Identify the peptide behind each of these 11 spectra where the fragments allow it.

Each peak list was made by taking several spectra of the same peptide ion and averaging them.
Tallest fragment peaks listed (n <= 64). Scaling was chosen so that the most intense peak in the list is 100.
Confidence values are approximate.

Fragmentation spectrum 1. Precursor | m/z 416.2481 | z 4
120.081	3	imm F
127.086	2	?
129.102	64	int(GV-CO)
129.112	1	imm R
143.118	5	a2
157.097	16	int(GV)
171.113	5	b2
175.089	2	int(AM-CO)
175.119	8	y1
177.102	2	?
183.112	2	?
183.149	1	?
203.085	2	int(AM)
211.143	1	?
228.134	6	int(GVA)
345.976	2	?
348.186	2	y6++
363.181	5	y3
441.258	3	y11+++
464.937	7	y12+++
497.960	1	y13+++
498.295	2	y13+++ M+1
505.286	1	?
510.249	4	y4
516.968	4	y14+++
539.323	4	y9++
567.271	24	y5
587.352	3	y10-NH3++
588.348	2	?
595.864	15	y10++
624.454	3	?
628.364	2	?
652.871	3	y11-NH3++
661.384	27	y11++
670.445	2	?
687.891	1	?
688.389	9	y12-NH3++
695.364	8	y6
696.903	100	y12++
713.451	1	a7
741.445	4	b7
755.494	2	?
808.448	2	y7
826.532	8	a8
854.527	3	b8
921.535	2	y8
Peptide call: IGVAMLRILKGFGMR - 0.99

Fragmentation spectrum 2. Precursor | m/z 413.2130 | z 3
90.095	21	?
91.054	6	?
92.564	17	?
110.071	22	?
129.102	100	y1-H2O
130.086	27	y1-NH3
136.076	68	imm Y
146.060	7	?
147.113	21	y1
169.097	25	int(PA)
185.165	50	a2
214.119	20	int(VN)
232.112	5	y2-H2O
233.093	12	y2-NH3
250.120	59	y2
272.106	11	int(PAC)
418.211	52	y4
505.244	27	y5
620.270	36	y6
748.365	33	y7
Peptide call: IVNYKDSPACK - 0.99

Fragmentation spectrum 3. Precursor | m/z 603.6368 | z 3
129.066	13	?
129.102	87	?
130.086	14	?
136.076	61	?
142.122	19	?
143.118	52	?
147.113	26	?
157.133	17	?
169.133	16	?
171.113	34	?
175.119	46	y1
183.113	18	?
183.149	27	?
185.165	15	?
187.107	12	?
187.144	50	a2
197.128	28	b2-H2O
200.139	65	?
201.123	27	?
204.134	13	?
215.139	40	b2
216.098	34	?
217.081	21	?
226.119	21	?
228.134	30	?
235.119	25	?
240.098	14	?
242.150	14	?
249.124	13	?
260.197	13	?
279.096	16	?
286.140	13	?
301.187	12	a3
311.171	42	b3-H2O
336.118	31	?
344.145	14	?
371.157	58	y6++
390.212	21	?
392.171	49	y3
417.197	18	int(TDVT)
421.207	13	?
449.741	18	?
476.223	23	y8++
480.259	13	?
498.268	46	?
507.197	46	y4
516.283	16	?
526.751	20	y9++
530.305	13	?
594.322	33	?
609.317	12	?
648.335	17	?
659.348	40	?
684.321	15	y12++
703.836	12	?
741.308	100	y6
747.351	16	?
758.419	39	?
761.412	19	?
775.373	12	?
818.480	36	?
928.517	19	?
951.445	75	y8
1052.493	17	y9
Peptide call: ITNITDVTPIPHN(deam)GC(cam)R - 0.99

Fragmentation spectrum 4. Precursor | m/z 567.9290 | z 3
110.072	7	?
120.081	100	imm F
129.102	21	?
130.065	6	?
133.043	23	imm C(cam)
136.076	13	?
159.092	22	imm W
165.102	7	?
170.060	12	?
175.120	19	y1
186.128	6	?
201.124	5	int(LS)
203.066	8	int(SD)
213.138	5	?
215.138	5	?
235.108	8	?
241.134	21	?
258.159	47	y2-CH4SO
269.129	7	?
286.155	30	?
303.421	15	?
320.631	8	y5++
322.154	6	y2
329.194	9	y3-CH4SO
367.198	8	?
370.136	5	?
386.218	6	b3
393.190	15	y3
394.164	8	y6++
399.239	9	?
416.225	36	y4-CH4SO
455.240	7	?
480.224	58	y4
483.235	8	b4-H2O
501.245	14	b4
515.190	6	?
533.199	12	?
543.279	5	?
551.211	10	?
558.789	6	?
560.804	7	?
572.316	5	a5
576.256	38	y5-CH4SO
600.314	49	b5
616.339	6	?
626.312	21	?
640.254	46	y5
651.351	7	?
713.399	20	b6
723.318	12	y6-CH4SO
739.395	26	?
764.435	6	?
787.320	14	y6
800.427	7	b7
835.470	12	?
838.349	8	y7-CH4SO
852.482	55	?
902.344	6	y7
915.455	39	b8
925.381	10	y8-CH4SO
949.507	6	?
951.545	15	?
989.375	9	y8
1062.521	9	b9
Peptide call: KAWDVLSDFC(cam)SAM(ox)R - 0.99

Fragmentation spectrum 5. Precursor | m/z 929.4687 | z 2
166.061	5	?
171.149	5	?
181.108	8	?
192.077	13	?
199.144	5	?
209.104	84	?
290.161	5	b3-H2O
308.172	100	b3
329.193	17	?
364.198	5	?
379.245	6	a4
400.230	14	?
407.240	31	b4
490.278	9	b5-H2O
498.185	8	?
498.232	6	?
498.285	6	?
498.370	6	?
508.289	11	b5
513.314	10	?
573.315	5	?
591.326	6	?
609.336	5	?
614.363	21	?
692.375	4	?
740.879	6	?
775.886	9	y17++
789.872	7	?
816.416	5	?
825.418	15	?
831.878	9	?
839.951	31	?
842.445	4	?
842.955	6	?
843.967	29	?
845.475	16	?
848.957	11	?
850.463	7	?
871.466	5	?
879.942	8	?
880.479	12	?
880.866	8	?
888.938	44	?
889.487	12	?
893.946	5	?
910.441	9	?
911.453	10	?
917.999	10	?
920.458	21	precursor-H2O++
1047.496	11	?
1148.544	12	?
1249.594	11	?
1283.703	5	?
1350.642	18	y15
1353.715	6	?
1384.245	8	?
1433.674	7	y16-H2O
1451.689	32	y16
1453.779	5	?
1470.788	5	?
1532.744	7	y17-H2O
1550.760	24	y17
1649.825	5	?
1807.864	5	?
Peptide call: IHGVTGSAVTSIAN(deam)GSGNSK - 0.55

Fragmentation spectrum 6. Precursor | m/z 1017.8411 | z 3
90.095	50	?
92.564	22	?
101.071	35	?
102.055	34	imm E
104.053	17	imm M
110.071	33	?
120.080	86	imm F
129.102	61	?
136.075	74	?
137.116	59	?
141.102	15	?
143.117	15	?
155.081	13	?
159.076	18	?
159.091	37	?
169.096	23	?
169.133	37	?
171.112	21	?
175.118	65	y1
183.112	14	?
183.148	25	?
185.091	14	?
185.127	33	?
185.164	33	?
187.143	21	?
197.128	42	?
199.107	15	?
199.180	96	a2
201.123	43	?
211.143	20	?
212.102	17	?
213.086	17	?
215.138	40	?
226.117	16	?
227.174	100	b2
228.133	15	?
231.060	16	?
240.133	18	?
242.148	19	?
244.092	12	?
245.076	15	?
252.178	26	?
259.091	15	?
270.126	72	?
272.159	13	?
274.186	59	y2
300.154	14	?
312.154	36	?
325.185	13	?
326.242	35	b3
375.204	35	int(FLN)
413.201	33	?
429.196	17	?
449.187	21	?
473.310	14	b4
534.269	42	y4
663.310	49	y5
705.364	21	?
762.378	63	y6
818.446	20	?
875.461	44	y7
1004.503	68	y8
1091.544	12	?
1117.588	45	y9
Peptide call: IIVFLNKC(cam)DMVDDEELLELVEMEVR - 0.90

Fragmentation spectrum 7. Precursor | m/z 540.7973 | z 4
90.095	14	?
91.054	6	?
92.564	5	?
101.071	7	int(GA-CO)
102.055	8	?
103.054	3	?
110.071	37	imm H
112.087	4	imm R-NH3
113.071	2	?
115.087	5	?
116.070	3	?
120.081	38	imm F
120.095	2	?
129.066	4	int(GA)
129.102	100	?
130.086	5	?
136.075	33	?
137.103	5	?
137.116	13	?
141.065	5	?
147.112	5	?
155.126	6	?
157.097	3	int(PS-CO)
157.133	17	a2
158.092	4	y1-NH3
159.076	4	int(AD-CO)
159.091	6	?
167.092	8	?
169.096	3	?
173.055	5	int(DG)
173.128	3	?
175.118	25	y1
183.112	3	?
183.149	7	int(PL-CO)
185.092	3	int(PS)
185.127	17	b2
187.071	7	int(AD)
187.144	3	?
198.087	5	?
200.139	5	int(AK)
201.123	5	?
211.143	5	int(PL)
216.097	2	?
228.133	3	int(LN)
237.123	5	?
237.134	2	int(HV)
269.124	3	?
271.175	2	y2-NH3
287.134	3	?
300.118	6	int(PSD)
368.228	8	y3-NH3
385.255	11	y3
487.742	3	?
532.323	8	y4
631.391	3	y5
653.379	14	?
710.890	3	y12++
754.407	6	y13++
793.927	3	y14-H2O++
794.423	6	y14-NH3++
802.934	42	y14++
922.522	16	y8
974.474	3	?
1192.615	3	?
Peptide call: IADGAKPSDLNRPGHVFPLR - 0.90

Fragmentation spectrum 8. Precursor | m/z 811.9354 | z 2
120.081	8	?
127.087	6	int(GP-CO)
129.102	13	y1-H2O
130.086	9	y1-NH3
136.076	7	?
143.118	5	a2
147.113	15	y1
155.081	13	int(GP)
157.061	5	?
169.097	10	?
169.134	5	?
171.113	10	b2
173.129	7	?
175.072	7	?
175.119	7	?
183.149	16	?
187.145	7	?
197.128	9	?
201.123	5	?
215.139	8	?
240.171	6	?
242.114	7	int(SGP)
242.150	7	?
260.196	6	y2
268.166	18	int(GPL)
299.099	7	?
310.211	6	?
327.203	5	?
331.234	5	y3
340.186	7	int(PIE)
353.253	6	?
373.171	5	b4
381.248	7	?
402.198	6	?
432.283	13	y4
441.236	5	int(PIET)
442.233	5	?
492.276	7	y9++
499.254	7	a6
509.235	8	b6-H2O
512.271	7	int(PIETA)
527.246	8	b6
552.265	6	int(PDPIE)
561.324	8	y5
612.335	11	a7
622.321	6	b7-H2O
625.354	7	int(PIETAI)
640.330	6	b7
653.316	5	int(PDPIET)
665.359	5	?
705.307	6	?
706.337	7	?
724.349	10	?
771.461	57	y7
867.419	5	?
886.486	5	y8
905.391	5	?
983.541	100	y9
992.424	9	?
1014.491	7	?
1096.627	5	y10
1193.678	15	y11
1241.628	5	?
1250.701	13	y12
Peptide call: IGN(deam)SGPLPDPIETAIK - 0.99

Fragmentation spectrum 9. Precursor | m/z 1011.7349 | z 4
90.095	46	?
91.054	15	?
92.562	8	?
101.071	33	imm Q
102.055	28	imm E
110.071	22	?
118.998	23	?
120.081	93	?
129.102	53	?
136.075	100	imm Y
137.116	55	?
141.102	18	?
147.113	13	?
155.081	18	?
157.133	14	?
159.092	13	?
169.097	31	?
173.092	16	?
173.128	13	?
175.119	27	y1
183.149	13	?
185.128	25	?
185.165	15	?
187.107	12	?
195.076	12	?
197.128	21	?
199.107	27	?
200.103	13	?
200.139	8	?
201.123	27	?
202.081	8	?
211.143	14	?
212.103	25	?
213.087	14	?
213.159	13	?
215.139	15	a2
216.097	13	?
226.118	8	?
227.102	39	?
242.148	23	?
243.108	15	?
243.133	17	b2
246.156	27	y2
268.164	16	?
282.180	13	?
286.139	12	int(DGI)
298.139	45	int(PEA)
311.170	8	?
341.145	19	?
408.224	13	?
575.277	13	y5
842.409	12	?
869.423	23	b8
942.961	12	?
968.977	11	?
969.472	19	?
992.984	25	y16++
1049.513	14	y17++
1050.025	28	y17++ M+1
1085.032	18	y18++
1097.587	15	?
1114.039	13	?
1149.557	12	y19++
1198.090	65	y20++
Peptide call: IEDGINQVQCSVAEYPEAITYLLEQYDRVEAEEAR - 0.90

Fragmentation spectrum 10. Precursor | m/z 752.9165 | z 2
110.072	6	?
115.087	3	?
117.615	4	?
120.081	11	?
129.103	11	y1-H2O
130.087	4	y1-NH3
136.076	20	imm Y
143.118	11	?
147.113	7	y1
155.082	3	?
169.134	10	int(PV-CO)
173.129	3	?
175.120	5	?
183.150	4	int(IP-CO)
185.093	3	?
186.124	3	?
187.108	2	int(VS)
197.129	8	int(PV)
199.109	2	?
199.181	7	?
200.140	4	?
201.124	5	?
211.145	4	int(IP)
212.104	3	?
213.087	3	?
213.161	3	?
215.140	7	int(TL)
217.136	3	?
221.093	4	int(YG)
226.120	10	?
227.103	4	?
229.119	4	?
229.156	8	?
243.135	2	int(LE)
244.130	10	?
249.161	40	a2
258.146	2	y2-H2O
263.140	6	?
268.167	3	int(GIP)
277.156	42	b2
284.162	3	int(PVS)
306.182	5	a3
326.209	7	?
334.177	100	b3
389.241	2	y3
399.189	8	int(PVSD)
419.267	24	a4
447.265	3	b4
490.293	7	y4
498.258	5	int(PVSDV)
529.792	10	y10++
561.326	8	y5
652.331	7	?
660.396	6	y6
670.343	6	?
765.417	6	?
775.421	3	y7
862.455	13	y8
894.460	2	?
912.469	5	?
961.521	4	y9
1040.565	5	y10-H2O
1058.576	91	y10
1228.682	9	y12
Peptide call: IYGIPVSDVATLEK - 0.99

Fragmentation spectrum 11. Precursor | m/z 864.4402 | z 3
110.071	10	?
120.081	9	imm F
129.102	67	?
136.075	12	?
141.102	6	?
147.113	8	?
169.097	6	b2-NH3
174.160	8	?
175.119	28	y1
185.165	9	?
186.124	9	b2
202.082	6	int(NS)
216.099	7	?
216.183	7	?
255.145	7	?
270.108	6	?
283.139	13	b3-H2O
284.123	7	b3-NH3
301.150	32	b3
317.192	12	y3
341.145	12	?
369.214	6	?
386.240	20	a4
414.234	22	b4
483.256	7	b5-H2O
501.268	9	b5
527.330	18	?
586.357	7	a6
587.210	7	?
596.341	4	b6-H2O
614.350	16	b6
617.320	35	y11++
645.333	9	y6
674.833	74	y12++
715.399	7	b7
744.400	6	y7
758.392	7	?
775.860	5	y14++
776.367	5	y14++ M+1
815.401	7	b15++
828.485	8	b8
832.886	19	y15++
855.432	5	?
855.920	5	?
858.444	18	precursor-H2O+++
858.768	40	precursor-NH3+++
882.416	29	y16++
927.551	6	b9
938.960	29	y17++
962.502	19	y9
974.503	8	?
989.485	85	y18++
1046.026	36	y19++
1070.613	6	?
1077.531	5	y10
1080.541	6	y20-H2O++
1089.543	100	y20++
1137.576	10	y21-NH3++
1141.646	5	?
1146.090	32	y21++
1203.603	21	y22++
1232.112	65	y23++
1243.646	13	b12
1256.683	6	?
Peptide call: KGDISITLVNSDDRDAFVAQEAAR - 0.99

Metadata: Biological source: Escherichia coli. MS2 fragmentation method: HCD.